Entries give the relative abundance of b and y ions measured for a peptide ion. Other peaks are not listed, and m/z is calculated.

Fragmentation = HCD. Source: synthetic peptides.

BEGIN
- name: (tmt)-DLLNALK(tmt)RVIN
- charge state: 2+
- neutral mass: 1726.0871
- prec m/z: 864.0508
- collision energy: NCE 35
133.061 = 20 <y1>,
246.145 = 10 <y2>,
345.197 = 889 <b1>,
429.790 = 10 <y5(2+)>,
458.281 = 390 <b2>,
486.332 = 10 <y6(2+)>,
501.314 = 70 <y4>,
521.850 = 30 <y7(2+)>,
571.365 = 240 <b3>,
578.872 = 30 <y8(2+)>,
613.897 = 80 <b7(2+)>,
635.414 = 40 <y9(2+)>,
685.408 = 170 <b4>,
691.948 = 999 <b8(2+)>,
741.482 = 420 <b9(2+)>,
756.445 = 120 <b5>,
798.024 = 410 <b10(2+)>,
858.572 = 40 <y5>,
869.529 = 70 <b6>,
971.656 = 30 <y6>,
1042.693 = 40 <y7>,
1156.736 = 70 <y8>,
1226.787 = 40 <b7>,
1269.820 = 50 <y9>,
1382.905 = 80 <y10>,
1481.957 = 30 <b9>
END

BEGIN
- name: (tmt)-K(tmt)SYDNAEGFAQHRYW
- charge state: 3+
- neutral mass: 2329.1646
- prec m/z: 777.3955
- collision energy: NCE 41
205.097 = 50 <y1>,
294.218 = 90 <b1(2+)>,
337.734 = 90 <b2(2+)>,
368.160 = 30 <y2>,
419.265 = 80 <b3(2+)>,
476.779 = 999 <b4(2+)>,
524.262 = 110 <y3>,
533.800 = 440 <b5(2+)>,
569.319 = 170 <b6(2+)>,
587.428 = 60 <b1>,
633.840 = 180 <b7(2+)>,
661.320 = 140 <y4>,
662.351 = 360 <b8(2+)>,
674.460 = 20 <b2>,
735.885 = 110 <b9(2+)>,
789.379 = 60 <y5>,
835.433 = 20 <b11(2+)>,
860.416 = 100 <y6>,
903.962 = 20 <b12(2+)>,
952.550 = 70 <b4>,
1007.485 = 50 <y7>,
1064.506 = 160 <y8>,
1066.593 = 40 <b5>,
1137.630 = 10 <b6>,
1193.549 = 50 <y9>,
1264.586 = 20 <y10>,
1266.673 = 20 <b7>,
1323.694 = 20 <b8>,
1378.629 = 50 <y11>
END

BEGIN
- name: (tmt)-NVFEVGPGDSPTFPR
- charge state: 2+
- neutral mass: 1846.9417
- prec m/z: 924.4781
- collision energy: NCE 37
175.119 = 70 <y1>,
272.172 = 140 <y2>,
344.213 = 559 <b1>,
419.240 = 60 <y3>,
443.282 = 350 <b2>,
520.288 = 10 <y4>,
590.350 = 240 <b3>,
617.341 = 120 <y5>,
704.373 = 999 <y6>,
719.393 = 559 <b4>,
818.461 = 240 <b5>,
875.482 = 160 <b6>,
973.474 = 80 <y9>,
1029.557 = 10 <b8>,
1030.495 = 200 <y10>,
1129.564 = 120 <y11>,
1144.584 = 120 <b9>,
1231.616 = 40 <b10>,
1258.606 = 60 <y12>,
1405.675 = 110 <y13>,
1504.743 = 40 <y14>,
1673.837 = 20 <b14>
END

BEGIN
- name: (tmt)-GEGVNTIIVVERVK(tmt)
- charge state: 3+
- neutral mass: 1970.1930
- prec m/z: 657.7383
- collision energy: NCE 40
287.192 = 161 <b1>,
316.226 = 344 <y3(2+)>,
376.276 = 774 <y1>,
380.748 = 32 <y4(2+)>,
416.234 = 279 <b2>,
430.282 = 75 <y5(2+)>,
473.256 = 387 <b3>,
475.344 = 419 <y2>,
479.816 = 86 <y6(2+)>,
536.358 = 107 <y7(2+)>,
572.324 = 559 <b4>,
592.900 = 75 <y8(2+)>,
631.445 = 150 <y3>,
686.367 = 741 <b5>,
700.445 = 150 <y10(2+)>,
748.935 = 247 <b12(2+)>,
749.980 = 54 <y11(2+)>,
760.488 = 129 <y4>,
778.490 = 215 <y12(2+)>,
787.415 = 999 <b6>,
798.470 = 43 <b13(2+)>,
843.012 = 86 <y13(2+)>,
859.556 = 269 <y5>,
900.499 = 859 <b7>,
958.625 = 516 <y6>,
1013.583 = 408 <b8>,
1071.709 = 655 <y7>,
1112.651 = 172 <b9>,
1184.793 = 236 <y8>,
1211.720 = 54 <b10>,
1285.840 = 183 <y9>,
1340.762 = 54 <b11>,
1399.883 = 301 <y10>,
1498.952 = 21 <y11>,
1555.973 = 32 <y12>
END

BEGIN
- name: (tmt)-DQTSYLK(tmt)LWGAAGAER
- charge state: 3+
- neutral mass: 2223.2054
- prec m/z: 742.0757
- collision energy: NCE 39
175.119 = 999 <y1>,
304.162 = 40 <y2>,
345.197 = 529 <b1>,
375.199 = 30 <y3>,
432.220 = 90 <y4>,
473.256 = 210 <b2>,
503.257 = 120 <y5>,
574.294 = 220 <y6>,
631.316 = 549 <y7>,
647.874 = 629 <b7(2+)>,
661.335 = 150 <b4>,
700.914 = 50 <y11(2+)>,
704.416 = 370 <b8(2+)>,
782.446 = 50 <y12(2+)>,
797.456 = 110 <b9(2+)>,
817.395 = 330 <y8>,
824.399 = 170 <b5>,
825.962 = 200 <y13(2+)>,
861.485 = 110 <b11(2+)>,
876.486 = 50 <y14(2+)>,
897.004 = 90 <b12(2+)>,
925.514 = 110 <b13(2+)>,
930.479 = 200 <y9>,
937.483 = 120 <b6>,
940.515 = 140 <y15(2+)>,
961.033 = 50 <b14(2+)>,
1025.554 = 160 <b15(2+)>,
1287.737 = 30 <y10>,
1294.741 = 20 <b7>
END

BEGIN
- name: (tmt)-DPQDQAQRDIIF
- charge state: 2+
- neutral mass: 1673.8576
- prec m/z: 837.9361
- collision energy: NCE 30
166.086 = 10 <y1>,
279.170 = 30 <y2>,
345.197 = 999 <b1>,
442.250 = 10 <b2>,
570.308 = 40 <b3>,
584.799 = 50 <b8(2+)>,
642.312 = 340 <b9(2+)>,
663.382 = 10 <y5>,
665.841 = 30 <y11(2+)>,
685.335 = 380 <b4>,
698.855 = 270 <b10(2+)>,
755.397 = 340 <b11(2+)>,
791.441 = 20 <y6>,
813.394 = 60 <b5>,
862.478 = 30 <y7>,
884.431 = 40 <b6>,
990.537 = 220 <y8>,
1012.490 = 20 <b7>,
1105.564 = 20 <y9>,
1330.675 = 220 <y11>
END